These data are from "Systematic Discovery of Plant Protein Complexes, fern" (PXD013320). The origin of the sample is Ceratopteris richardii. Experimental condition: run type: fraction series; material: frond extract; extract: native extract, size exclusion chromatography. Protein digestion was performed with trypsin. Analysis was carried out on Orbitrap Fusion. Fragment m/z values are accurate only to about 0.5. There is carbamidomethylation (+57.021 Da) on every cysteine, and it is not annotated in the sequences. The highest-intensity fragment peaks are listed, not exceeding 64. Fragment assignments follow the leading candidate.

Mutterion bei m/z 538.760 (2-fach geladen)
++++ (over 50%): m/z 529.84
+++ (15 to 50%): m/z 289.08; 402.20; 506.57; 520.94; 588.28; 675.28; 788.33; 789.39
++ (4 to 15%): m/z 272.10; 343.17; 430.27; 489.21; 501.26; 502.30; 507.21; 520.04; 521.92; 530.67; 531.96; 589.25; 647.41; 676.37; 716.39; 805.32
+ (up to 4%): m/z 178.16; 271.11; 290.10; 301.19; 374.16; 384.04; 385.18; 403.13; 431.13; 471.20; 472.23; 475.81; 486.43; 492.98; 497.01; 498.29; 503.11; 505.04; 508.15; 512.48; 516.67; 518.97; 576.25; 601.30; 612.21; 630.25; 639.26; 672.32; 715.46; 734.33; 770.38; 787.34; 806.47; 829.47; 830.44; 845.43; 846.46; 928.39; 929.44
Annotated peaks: b2-H2O = 271.11; b2-NH3 or y2 = 272.10; b2 = 289.08; y3 = 343.17; a3 = 374.16; b3-NH3 = 385.18; b3 = 402.20; b3 13C = 403.13; y4 = 430.27; y4 13C = 431.13; b4-H2O = 471.20; b4-NH3 = 472.23; b4 = 489.21; y5 = 501.26; prec-H2O++ = 529.84; b5 = 576.25; y6 = 588.28; y6 13C = 589.25; b6-NH3 = 630.25; y7 = 675.28; y7 13C = 676.37; b7 = 734.33; y8-H2O = 770.38; b8-H2O = 787.34; y8 = 788.33; y8 13C = 789.39; b8 = 805.32; b8 13C = 806.47
Best match: CQLSSASAPR
Estimated confidence: firm, 99%
Modified residues: only the fixed ones; Elemental formula: C42H73N15O16S; Share of listed intensity explained: 69%; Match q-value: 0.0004; Neutral mass: 1075.505 Da; Residues whose order the peaks leave open: C1-Q2, P9-R10